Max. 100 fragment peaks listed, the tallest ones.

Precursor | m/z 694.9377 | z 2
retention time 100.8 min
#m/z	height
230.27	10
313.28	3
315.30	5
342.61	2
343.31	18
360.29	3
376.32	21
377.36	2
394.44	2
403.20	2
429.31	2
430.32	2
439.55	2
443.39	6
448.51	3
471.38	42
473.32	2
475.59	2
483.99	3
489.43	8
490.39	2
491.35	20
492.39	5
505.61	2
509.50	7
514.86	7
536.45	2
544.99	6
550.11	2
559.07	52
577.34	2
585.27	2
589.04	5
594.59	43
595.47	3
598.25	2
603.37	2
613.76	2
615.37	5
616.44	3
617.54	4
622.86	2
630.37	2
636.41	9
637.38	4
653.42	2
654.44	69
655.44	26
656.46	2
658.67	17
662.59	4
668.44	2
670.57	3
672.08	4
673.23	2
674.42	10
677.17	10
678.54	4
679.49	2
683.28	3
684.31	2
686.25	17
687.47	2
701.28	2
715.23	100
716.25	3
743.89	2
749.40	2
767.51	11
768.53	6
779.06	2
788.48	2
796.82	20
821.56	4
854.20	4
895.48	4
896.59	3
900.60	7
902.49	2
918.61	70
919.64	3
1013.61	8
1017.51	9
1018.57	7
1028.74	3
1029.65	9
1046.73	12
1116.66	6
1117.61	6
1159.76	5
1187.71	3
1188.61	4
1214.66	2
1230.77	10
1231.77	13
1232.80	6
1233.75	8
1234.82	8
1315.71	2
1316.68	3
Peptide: [TMT6plex]-LQPFGQLK[TMT6plex]
Est. probability: 0.99
Close rivals: nothing close
PTMs: a TMT 6/10/11-plex tag on the N-terminus and a TMT 6/10/11-plex tag on K8
Molecular formula: C60[13C]8H111N13[15N]2O15
Monoisotopic mass: 1387.8593 Da
Mass error: +1.1 ppm
Matched intensity: 28%
Order not fixed by the main ion series: none
Fragment assignments: 315.30 = a1 | 343.31 = b1 | 376.32 = y1 | 377.36 = y1 13C | 443.39 = a2 | 471.38 = b2 | 489.43 = y2 | 490.39 = y2 13C | 617.54 = y3 | 674.42 = y4 | 686.25 = precursor-H2O^2 | 821.56 = y5 | 900.60 = b6 | 918.61 = y6 | 919.64 = y6 13C | 1013.61 = b7 | 1029.65 = y7-NH3 | 1046.73 = y7

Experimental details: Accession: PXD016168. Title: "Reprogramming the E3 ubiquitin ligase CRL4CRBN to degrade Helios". Sample from Homo sapiens. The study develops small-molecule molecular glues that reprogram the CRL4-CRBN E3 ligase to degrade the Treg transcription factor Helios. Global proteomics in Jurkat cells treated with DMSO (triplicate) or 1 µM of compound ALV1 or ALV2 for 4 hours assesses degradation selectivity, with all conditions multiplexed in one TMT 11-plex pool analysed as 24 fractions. Experimental condition: run type: fraction series; strain: Jurkat; material: cells; health: T-cell acute lymphoblastic leukemia cell line; time: 4 hours; tmt channels: vehicle (DMSO) x3, ALV1 1 µM, ALV2 1 µM; fraction: 23. The proteins had been digested by trypsin. The fragmentation method was CID, and the measurements were made on Orbitrap Fusion Lumos. MS2 resolution: low (0.5 m/z tolerance).